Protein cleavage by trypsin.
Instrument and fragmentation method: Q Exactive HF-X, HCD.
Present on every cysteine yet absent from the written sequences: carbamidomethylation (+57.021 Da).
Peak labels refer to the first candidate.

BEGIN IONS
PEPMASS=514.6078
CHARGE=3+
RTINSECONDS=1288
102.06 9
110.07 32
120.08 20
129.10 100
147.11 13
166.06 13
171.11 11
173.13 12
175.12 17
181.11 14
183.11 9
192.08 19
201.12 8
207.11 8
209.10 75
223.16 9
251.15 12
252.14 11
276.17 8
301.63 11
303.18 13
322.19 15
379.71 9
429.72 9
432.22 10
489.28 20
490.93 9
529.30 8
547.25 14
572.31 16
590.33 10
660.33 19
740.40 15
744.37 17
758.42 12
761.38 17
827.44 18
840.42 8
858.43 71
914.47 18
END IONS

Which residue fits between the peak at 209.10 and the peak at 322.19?
Gap 113.09: leucine or isoleucine (L/I), residue mass 113.08.

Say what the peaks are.
175.12 -> y1, 303.18 -> y2, 432.22 -> y3, 547.25 -> y4, 660.33 -> y5, 761.38 -> y6, 858.43 -> y7, 429.72 -> y7^2+, 490.93 -> y12^3+, 209.10 -> b2, 322.19 -> b3, 840.42 -> y7-18, 489.28 -> b9-18^2+, 181.11 -> a2, 173.13 -> internal IS-28, 183.11 -> internal IS-18, 201.12 -> internal IS, 223.16 -> internal HI-28, 251.15 -> internal HI, 276.17 -> internal FK, 102.06 -> imm. E, 110.07 -> imm. H, 120.08 -> imm. F

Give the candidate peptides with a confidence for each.
AHISFKPTLDEQR (confidence 0.99)